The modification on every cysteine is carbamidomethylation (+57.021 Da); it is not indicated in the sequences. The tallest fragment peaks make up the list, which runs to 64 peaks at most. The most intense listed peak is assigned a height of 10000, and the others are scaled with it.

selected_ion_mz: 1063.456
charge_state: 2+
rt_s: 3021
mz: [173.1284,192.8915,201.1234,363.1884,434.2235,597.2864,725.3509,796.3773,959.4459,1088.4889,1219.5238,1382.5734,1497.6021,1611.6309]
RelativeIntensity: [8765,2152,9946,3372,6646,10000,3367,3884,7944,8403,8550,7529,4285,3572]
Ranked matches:
#1 SLADQNDYMEYAQYATDK (confidence 99%)
Chemical formula: C91H132N22O35S
Calculated mass: 2124.8946 Da
Intensity explained: 94%
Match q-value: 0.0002
Neutral mass: 2124.897 Da
Fragment annotation: y(3)+ (363.19), y(4)+ (434.22), y(5)+ (597.29), y(6)+ (725.35), y(7)+ (796.38), y(8)+ (959.45), y(9)+ (1088.49), y(10)+ (1219.52), y(11)+ (1382.57), y(12)+ (1497.60), b(2)+ (201.12), a(2)+ (173.13)

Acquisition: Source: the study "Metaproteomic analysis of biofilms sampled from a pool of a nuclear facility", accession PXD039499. Conditions of this sample: organism: biofilm bacterial community (Sphingomonas, Caulobacter, Acidovorax); material: biofilm scraped from pool wall; setting: storage pool for radioactive materials in a nuclear facility. Protease used: trypsin. Note that the instrument was Q Exactive HF.